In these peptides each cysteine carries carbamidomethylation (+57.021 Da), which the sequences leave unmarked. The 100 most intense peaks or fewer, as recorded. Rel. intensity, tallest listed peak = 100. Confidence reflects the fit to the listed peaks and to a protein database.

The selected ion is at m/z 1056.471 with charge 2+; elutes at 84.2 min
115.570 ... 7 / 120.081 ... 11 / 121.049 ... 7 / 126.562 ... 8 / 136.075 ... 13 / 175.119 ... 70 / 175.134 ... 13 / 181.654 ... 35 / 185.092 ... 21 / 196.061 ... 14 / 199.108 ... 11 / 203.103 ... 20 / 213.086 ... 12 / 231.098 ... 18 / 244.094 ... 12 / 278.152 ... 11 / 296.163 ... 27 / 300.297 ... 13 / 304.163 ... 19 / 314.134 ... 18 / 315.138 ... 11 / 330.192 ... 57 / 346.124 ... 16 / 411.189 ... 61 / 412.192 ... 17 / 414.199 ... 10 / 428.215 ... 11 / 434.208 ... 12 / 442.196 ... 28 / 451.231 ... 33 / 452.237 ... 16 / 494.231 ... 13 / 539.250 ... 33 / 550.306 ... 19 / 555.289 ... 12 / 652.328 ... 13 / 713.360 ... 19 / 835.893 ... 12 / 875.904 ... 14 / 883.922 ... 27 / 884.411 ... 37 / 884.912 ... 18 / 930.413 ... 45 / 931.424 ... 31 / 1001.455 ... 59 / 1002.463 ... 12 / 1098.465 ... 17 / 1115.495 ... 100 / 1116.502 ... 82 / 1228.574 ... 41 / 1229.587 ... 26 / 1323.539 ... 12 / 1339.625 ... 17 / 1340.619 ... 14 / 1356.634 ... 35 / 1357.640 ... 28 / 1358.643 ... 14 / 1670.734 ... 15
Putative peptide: TEDPPTDQINAGCYVFER (confident)
Modifications: only the fixed ones; Molecular formula: C90H134N24O33S; Protein match: Mannose-1-phosphate guanylyltransferase (manB, L7N6A5)
What each peak is:
imm. F 120.081
imm. Y 136.075
y1 175.119
PT internal 199.108
a2 203.103
b2-H2O 213.086
b2 231.098
DQ internal 244.094
PPT-H2O internal 278.152
PPT internal 296.163
y2 304.163
PTD internal 314.134
b3 346.124
DPPT internal 411.189
DPPT internal+i 412.192
y3-NH3 434.208
PTDQ internal 442.196
y3 451.231
y3+i 452.237
YVFE internal 539.250
y4 550.306
PPTDQI internal 652.328
y5 713.360
y15²⁺ 883.922
y7 930.413
y7+i 931.424
y8 1001.455
y8+i 1002.463
y9-NH3 1098.465
y9 1115.495
y9+i 1116.502
y10 1228.574
y10+i 1229.587
y11-NH3 1339.625
y11-NH3+i 1340.619
y11 1356.634
y11+i 1357.640
y11+2i 1358.643

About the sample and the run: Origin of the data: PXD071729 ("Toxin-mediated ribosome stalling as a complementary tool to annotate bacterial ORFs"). The biological source of the sample is Mycobacterium tuberculosis H37Rv. Peptides were produced with trypsin as the protease. The instrument in this experiment was Orbitrap Eclipse.